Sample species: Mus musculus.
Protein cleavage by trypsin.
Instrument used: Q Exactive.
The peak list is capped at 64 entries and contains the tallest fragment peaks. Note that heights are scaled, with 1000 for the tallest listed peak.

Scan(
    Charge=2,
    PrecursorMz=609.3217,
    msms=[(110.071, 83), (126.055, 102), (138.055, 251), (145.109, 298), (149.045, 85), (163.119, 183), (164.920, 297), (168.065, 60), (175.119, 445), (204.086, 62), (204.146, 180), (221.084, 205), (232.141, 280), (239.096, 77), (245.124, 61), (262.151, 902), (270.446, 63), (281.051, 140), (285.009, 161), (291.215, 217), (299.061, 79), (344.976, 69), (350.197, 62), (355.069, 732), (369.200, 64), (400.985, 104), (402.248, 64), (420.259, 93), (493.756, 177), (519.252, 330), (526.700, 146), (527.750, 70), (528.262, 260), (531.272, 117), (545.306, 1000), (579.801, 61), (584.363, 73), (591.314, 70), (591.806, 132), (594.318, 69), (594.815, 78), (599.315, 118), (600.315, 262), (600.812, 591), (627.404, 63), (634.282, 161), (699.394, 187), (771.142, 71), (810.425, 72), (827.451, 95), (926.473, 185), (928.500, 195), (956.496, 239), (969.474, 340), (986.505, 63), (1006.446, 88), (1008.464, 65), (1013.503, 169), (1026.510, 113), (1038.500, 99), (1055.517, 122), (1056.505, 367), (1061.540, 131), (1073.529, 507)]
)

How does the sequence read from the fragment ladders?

Precursor m/z = 609.3217, charge = 2+, neutral mass = 1216.629 Da.

Stepping through the y ions from the C-terminus, beginning from water plus a proton (19.018):
y1 175.119: +156.101 = R
y2 262.151: +87.032 = S
y4 519.252: +257.101 = a gap consistent with A + W, or C(+57.02) + P, or E + Q
y5 634.282: +115.030 = D
y(n) 986.505: +352.223 = a gap, left open
From the last y ion up to MH+: 231.13 = S with the terminal +144.10

Starting from a proton (1.007), the b series reads from the N-terminus:
b1 232.141: +231.134 = S with the terminal +144.10
b(n) 584.363: +352.222 = a gap, left open
b(n) 699.394: +115.031 = D
b(n) 827.451: +128.057 = Q
b(n) 956.496: +129.045 = E
Interval from the last b ion to the full peptide (MH+ less H2O): 243.13 = a gap consistent with R + S

These steps get as far as (itraq4)-S{352.222}DQESR, leaving the gaps open.

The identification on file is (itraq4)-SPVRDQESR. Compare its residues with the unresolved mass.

Gap 352.222 -> PVR (352.222)
The peptide's calculated mass is 1216.628 Da.

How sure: very strong
Annotation:
tag ion	145.11
y1+	175.12
a1+	204.15
b1+	232.14
y2-NH3+	245.12
y2+	262.15
b5++	350.20
y8++	493.76
y4+	519.25
b4+	584.36
precursor-H2O++	600.32
precursor-NH3++	600.81
y5+	634.28
b5+	699.39
b6-NH3+	810.43
b6+	827.45
a7+	928.50
b7+	956.50
y8-NH3+	969.47
y8+	986.51
b8-NH3+	1026.51